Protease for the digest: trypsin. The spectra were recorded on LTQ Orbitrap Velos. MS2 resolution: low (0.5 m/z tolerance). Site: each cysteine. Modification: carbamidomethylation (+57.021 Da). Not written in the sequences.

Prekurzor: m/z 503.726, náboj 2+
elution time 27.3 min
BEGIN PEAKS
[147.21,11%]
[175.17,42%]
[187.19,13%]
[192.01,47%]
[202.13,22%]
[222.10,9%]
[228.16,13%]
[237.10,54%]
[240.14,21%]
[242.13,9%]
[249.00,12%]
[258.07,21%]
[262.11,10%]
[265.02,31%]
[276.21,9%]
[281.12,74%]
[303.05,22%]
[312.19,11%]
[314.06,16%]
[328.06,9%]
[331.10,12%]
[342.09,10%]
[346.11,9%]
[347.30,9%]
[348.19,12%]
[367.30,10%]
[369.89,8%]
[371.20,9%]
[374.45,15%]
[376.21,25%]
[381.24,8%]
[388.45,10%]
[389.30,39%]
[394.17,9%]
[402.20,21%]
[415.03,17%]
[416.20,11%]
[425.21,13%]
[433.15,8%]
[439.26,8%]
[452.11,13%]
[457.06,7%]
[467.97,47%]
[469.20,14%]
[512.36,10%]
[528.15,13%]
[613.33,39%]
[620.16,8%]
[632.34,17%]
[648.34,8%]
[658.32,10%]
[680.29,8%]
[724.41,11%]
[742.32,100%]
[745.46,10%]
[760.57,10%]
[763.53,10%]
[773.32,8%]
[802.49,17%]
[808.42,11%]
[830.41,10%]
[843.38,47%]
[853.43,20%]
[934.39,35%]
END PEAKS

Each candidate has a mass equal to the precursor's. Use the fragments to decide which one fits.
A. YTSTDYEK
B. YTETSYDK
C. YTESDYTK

Answer: B

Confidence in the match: 99%
Annotation: [(147.21, "y1"), (262.11, "y2"), (425.21, "y3"), (512.36, "y4"), (613.33, "y5"), (742.32, "y6"), (843.38, "y7"), (265.02, "b2"), (394.17, "b3"), (376.21, "b3-18"), (237.10, "a2")]